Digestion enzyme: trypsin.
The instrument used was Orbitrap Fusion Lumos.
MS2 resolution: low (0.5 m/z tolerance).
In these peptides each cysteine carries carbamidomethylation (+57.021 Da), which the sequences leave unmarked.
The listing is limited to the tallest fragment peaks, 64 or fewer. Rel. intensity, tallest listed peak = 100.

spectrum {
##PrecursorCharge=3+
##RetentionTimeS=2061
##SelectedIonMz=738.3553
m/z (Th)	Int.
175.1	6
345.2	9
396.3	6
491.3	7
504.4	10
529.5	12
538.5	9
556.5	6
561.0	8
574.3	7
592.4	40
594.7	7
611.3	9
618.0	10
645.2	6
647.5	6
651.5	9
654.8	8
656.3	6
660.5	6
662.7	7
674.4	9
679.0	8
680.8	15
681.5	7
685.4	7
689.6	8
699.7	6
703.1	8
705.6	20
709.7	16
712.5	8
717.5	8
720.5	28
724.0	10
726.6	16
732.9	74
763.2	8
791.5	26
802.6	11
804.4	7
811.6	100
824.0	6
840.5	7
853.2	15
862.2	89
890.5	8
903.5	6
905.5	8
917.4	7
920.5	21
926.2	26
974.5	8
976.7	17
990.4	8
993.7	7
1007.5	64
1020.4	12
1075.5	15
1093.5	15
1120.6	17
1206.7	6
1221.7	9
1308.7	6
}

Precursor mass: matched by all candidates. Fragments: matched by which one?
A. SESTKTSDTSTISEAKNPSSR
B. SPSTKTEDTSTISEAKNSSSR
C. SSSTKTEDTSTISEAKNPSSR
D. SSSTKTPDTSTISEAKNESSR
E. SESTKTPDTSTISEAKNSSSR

D, which is SSSTKTPDTSTISEAKNESSR.

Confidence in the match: 0.99
Fragment annotation: 720.5 = y(6), 791.5 = y(7), 396.3 = y(7)^2, 920.5 = y(8), 1007.5 = y(9), 504.4 = y(9)^2, 1120.6 = y(10), 561.0 = y(10)^2, 1221.7 = y(11), 611.3 = y(11)^2, 1308.7 = y(12), 654.8 = y(12)^2, 705.6 = y(13)^2, 763.2 = y(14)^2, 862.2 = y(16)^2, 926.2 = y(17)^2, 618.0 = y(17)^3, 709.7 = y(20)^3, 491.3 = b(5), 804.4 = b(8), 905.5 = b(9), 1093.5 = b(11), 1206.7 = b(12), 647.5 = b(13)^2, 903.5 = y(8)-17, 990.4 = y(9)-17, 974.5 = b(10)-18, 1075.5 = b(11)-18, 538.5 = b(11)-18^2, 345.2 = b(4)-18 or b(7)^2, 592.4 = b(6) or y(5), 651.5 = y(18)^3 or b(19)^3, 680.8 = y(19)^3 or b(20)^3, 802.6 = b(16)-18^2 or y(15)-18^2, 811.6 = b(16)^2 or y(15)^2, 976.7 = y(18)^2 or b(19)^2, 1020.4 = y(19)^2 or b(20)^2